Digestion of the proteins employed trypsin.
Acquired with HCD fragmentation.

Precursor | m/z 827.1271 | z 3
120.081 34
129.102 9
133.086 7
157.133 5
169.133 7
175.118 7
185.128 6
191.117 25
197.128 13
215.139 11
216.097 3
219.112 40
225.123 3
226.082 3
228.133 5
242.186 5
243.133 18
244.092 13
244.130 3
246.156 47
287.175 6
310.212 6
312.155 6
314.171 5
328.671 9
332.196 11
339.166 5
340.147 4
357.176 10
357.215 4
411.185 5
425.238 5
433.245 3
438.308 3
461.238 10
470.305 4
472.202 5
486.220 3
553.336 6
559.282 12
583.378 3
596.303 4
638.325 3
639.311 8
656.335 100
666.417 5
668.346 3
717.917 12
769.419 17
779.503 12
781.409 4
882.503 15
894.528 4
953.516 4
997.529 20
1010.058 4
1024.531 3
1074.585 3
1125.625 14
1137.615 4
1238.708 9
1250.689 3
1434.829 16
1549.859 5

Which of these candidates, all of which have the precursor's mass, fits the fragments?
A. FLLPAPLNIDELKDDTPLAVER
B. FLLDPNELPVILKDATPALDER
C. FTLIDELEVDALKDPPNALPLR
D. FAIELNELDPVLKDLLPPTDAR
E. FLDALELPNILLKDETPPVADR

D, which is FAIELNELDPVLKDLLPPTDAR. Totals of matched b and y ions: 1 for A, 2 for B, 1 for C, 19 for D and 1 for E.

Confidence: almost certain, 99%
Fragment matches:
656.335 y6
246.156 y2
219.112 b2
120.081 Imm-F
191.117 a2
997.529 y9
243.133 int(IE)
769.419 y7
1434.829 y13
882.503 y8
1125.625 y10
197.128 int(PV)
244.092 int(NE)
559.282 y5
717.917 y13++
332.196 b3
215.139 int(IE-CO)
357.176 int(ELN)
461.238 b4
1238.708 y11
328.671 y6++
639.311 y6-NH3
169.133 int(PV-CO)
175.118 y1
185.128 int(AI)
553.336 int(PVLKD)
312.155 int(DPV)
310.212 int(PVL)
314.171 int(AIE)
242.186 int(LK)
157.133 int(AI-CO)
472.202 int(NELD)
666.417 int(PVLKDL)
411.185 int(PPTD)
339.166 int(ELN-H2O)
425.238 int(LDPV)
228.133 int(LN)
1549.859 y14
953.516 y17++
1010.058 y18++
357.215 int(LKD)
216.097 int(NE-CO)
486.220 int(ELNE)
244.130 int(KD)
438.308 int(PVLK)
225.123 int(IE-H2O)
226.082 int(NE-H2O)
638.325 y6-H2O
1074.585 y19++
433.245 y8-NH3++